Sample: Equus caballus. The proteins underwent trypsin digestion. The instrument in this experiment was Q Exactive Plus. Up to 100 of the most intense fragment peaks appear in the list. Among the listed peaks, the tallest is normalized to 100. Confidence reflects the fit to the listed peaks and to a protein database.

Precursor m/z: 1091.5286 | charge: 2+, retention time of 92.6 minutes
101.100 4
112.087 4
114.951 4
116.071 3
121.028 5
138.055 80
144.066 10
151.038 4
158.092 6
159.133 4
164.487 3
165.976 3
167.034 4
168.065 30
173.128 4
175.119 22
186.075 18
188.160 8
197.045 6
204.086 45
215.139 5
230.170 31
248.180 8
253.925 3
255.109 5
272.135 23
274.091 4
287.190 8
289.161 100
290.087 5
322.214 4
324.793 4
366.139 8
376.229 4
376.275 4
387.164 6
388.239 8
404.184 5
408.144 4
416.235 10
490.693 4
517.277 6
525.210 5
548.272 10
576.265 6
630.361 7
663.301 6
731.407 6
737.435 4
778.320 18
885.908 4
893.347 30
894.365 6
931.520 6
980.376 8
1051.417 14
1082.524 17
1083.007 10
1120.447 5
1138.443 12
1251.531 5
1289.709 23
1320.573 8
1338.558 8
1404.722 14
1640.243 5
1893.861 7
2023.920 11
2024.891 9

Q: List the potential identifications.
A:
  [+229.1629]-GEC[+57.0215]SDDSASISLTLLDNR - 99%

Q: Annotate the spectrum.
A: 112.087 -> Imm-R-NH3, 158.092 -> y1-NH3, 175.119 -> y1, 215.139 -> int LT, 230.170 -> intact tag, 272.135 -> y2-NH3, 287.190 -> b1, 289.161 -> y2, 387.164 -> y3-NH3, 388.239 -> a2, 404.184 -> y3, 416.235 -> b2, 517.277 -> y4, 548.272 -> a3, 576.265 -> b3, 630.361 -> y5, 663.301 -> b4, 731.407 -> y6, 778.320 -> b5, 893.347 -> b6, 931.520 -> y8, 980.376 -> b7, 1051.417 -> b8, 1082.524 -> precursor-H2O++, 1083.007 -> precursor-NH3++, 1120.447 -> b9-H2O, 1138.443 -> b9, 1251.531 -> b10, 1289.709 -> y12, 1320.573 -> b11-H2O, 1338.558 -> b11, 1404.722 -> y13, 1893.861 -> b16

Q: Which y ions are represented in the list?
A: y1, y2, y3, y4, y5, y6, y8, y12 and y13.